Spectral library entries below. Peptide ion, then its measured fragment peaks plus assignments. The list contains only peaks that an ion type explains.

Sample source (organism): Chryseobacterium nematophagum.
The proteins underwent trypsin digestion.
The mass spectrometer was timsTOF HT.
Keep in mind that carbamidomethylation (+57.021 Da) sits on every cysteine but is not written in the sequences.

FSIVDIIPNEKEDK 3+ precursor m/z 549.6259
262.138 48 y2
328.185 43 internal IVD
430.216 37 y7^2
441.269 87 internal IVDI
657.351 69 b6-H2O
713.316 88 internal PNEKED
750.402 54 y13^2
762.367 74 y6
841.406 113 y7-H2O
859.417 999 y7
972.495 110 y8
1200.603 283 y10
1299.684 61 y11
Assignment confidence: almost certain

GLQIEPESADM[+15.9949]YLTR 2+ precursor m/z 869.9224
299.172 175 b3
412.258 172 b4
513.305 59 a5
523.289 35 b5-H2O
524.277 49 b5-NH3
541.299 212 b5
699.354 37 y5
750.371 37 b7-NH3
784.867 56 y13^2
837.403 47 b8-NH3
860.927 37 precursor-H2O^2
885.412 32 y7
972.444 73 y8
1134.548 106 y10-CH4SO
1198.543 999 y10
1327.584 81 y11
1328.590 82 y11+i
1440.662 86 y12
1550.711 114 y13-H2O
1568.738 48 y13
Assignment confidence: almost certain

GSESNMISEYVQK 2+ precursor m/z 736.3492
374.240 114 y3
458.155 136 b5-NH3
475.177 66 b5
479.216 70 internal SEYV
537.302 183 y4
589.196 79 b6-NH3
606.218 349 b6
666.350 119 y5
753.380 999 y6
866.463 808 y7
997.506 180 y8
1111.555 300 y9
1179.519 65 b11-H2O
1198.574 221 y10
Assignment confidence: almost certain

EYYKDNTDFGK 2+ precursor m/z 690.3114
265.118 25 a2
293.110 46 b2
351.201 81 y3
466.226 20 y4
567.280 28 y5
625.787 56 y10^2
681.323 45 y6
699.301 24 b5
778.350 13 y7-H2O
779.335 12 y7-NH3
796.347 213 y7
924.440 139 y8
1011.403 15 b8-H2O
1029.421 21 b8
1087.511 238 y9
1379.618 999 precursor
Assignment confidence: almost certain